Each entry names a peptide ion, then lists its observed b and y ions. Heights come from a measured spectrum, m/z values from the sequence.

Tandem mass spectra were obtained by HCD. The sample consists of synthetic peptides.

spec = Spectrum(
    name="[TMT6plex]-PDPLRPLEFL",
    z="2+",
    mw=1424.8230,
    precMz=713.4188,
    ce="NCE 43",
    mz_values=np.array([132.102, 279.170, 404.748, 442.250, 453.274, 509.816, 539.303, 574.337, 618.350, 652.387, 774.451, 808.488, 984.588]),
    intensity_values=np.array([4, 7, 6, 100, 1, 2, 11, 7, 7, 8, 3, 2, 91]),
    annotation=["y1", "y2", "b5 2+", "b2", "b6 2+", "b7 2+", "b3", "b8 2+", "y5", "b4", "y6", "b5", "y8"]
)

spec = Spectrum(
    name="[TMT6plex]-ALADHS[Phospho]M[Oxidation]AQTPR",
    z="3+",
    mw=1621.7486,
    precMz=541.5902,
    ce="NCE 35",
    mz_values=np.array([175.119, 272.172, 301.207, 369.211, 373.219, 414.291, 452.710, 485.328, 501.278, 512.208, 526.228, 561.746, 572.315, 600.355, 719.350, 737.414]),
    intensity_values=np.array([24, 22, 7, 29, 13, 8, 13, 9, 24, 6, 4, 5, 33, 100, 8, 6]),
    annotation=["y1", "y2", "b1", "b5 2+", "y3", "b2", "b6 2+", "b3", "y4", "y8 2+", "b7 2+", "b8 2+", "y5", "b4", "y6", "b5"]
)

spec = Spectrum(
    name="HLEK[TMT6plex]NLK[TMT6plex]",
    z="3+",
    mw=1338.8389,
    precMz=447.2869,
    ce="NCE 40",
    mz_values=np.array([251.150, 369.229, 376.276, 426.250, 480.834, 489.360, 545.355, 601.897, 603.403]),
    intensity_values=np.array([100, 7, 93, 7, 33, 32, 76, 67, 44]),
    annotation=["b2", "b4 2+", "y1", "b5 2+", "y4 2+", "y2", "y5 2+", "y6 2+", "y3"]
)

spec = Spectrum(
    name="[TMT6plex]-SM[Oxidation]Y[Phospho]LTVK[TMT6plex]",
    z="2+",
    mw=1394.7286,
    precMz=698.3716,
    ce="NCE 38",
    mz_values=np.array([317.202, 376.276, 464.238, 475.344, 576.392, 689.476, 707.267, 820.351, 921.399, 932.506, 1020.467]),
    intensity_values=np.array([40, 100, 6, 31, 33, 12, 5, 3, 4, 7, 3]),
    annotation=["b1", "y1", "b2", "y2", "y3", "y4", "b3", "b4", "b5", "y5", "b6"]
)

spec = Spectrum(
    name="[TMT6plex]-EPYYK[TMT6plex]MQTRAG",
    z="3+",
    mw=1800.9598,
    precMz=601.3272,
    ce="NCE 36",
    mz_values=np.array([147.076, 303.178, 359.213, 404.225, 456.266, 510.795, 532.284, 570.329, 592.326, 619.329, 635.849, 663.324, 673.858, 699.878, 722.384, 750.402, 782.392]),
    intensity_values=np.array([3, 2, 53, 3, 4, 4, 5, 28, 9, 10, 16, 6, 5, 16, 100, 8, 3]),
    annotation=["y2", "y3", "b1", "y4", "b2", "y7 2+", "y5", "b5 2+", "y8 2+", "b3", "b6 2+", "y6", "y9 2+", "b7 2+", "y10 2+", "b8 2+", "b4"]
)

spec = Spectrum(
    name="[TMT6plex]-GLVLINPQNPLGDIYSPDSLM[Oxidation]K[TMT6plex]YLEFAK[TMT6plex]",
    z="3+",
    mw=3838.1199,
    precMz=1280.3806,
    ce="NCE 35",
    mz_values=np.array([287.192, 376.276, 400.276, 447.313, 499.344, 594.381, 612.428, 678.918, 723.424, 725.512, 752.436, 808.978, 836.508, 839.555, 852.494, 936.608, 958.534, 999.571, 1002.050, 1064.667, 1083.582, 1140.124, 1178.709, 1197.637, 1226.148, 1331.216, 1388.238, 1557.815, 1560.895, 1673.979, 1703.981, 1916.060]),
    intensity_values=np.array([6, 17, 24, 11, 56, 17, 77, 5, 11, 70, 2, 1, 9, 100, 18, 3, 11, 11, 10, 14, 8, 9, 32, 2, 4, 14, 3, 2, 5, 2, 2, 2]),
    annotation=["b1", "y1", "b2", "y2", "b3", "y3", "b4", "y7 2+", "y4", "b5", "y8 2+", "y9 2+", "y5", "b6", "y10 2+", "b7", "y12 2+", "y6", "y13 2+", "b8", "y14 2+", "y15 2+", "b9", "y16 2+", "y17 2+", "y19 2+", "y20 2+", "y23 2+", "b13", "b14", "y10", "y12"]
)

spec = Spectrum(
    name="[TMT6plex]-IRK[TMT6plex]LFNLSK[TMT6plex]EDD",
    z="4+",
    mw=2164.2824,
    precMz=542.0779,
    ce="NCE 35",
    mz_values=np.array([134.045, 249.072, 250.181, 286.209, 323.904, 343.254, 372.927, 378.114, 410.941, 448.636, 477.646, 558.887, 596.732, 615.908, 639.747, 678.089, 715.966, 735.372, 822.404, 935.488]),
    intensity_values=np.array([47, 41, 12, 8, 8, 22, 8, 8, 100, 67, 81, 17, 91, 58, 77, 42, 14, 84, 98, 31]),
    annotation=["y1", "y2", "b2 2+", "b3 3+", "b4 3+", "b1", "b5 3+", "y3", "b6 3+", "b7 3+", "b8 3+", "b5 2+", "b9 3+", "b6 2+", "b10 3+", "b11 3+", "b8 2+", "y4", "y5", "y6"]
)

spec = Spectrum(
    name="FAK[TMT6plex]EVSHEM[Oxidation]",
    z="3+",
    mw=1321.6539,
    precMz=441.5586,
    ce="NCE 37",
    mz_values=np.array([166.053, 219.113, 288.689, 295.096, 432.155, 519.187, 552.781, 576.371, 588.300, 618.255, 705.413, 747.298]),
    intensity_values=np.array([48, 65, 18, 29, 65, 100, 37, 51, 29, 29, 27, 18]),
    annotation=["y1", "b2", "b3 2+", "y2", "y3", "y4", "y7 2+", "b3", "y8 2+", "y5", "b4", "y6"]
)